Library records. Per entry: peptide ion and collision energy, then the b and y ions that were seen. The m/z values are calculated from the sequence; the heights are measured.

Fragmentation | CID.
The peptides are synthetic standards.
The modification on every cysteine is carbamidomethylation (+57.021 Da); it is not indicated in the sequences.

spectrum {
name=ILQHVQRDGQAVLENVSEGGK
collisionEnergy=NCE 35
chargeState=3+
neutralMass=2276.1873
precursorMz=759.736
m/z | INTENSITY | Annotation
---: | ---: | ---:
623.836 | 100 | b11^2
673.370 | 100 | b12^2
961.988 | 68 | y18^2
932.468 | 67 | y9
729.912 | 45 | b13^2
843.924 | 43 | y16^2
588.318 | 41 | b10^2
819.384 | 41 | y8
893.458 | 38 | y17^2
1031.537 | 31 | y10
1026.017 | 23 | y19^2
690.342 | 22 | y7
900.989 | 22 | b16^2
794.434 | 21 | b14^2
1009.027 | 18 | b18^2
1102.574 | 18 | y11
591.361 | 17 | b5
851.455 | 14 | b15^2
477.230 | 13 | y5
779.895 | 13 | y15^2
1066.048 | 12 | b20^2
944.505 | 9 | b17^2
466.738 | 8 | y9^2
495.778 | 8 | b8^2
615.820 | 8 | y12^2
719.420 | 7 | b6
261.156 | 6 | y3
492.293 | 6 | b4
551.791 | 6 | y11^2
875.521 | 6 | b7
1037.537 | 6 | b19^2
355.234 | 5 | b3
576.299 | 5 | y6
701.844 | 5 | y14^2
1287.654 | 5 | y13
390.198 | 4 | y4
990.548 | 4 | b8
1047.569 | 4 | b9
1345.734 | 4 | b12
438.264 | 3 | b7^2
524.288 | 3 | b9^2
1082.559 | 3 | y20^2
1246.665 | 3 | b11
227.175 | 2 | b2
516.272 | 2 | y10^2
644.331 | 2 | y13^2
1175.628 | 2 | b10
1402.681 | 2 | y14
288.653 | 1 | y6^2
1230.632 | 1 | y12
}

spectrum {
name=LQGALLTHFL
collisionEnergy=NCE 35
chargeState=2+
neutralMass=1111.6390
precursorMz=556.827
m/z | INTENSITY | Annotation
---: | ---: | ---:
871.504 | 100 | y8
491.279 | 36 | b9^2
242.150 | 29 | b2
517.277 | 26 | y4
630.361 | 24 | y5
743.445 | 19 | y6
500.285 | 13 | y9^2
416.229 | 12 | y3
483.293 | 12 | b5
596.377 | 9 | b6
834.483 | 9 | b8
370.208 | 8 | b4
814.482 | 6 | y7
279.170 | 5 | y2
299.171 | 5 | b3
697.424 | 5 | b7
417.745 | 4 | b8^2
981.552 | 2 | b9
}

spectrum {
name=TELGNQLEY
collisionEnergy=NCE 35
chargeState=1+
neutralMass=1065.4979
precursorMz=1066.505
m/z | INTENSITY | Annotation
---: | ---: | ---:
885.431 | 100 | b8
756.389 | 59 | b7
836.415 | 46 | y7
643.305 | 14 | b6
723.331 | 9 | y6
552.266 | 4 | y4
515.246 | 3 | b5
344.182 | 2 | b3
424.208 | 2 | y3
666.309 | 2 | y5
}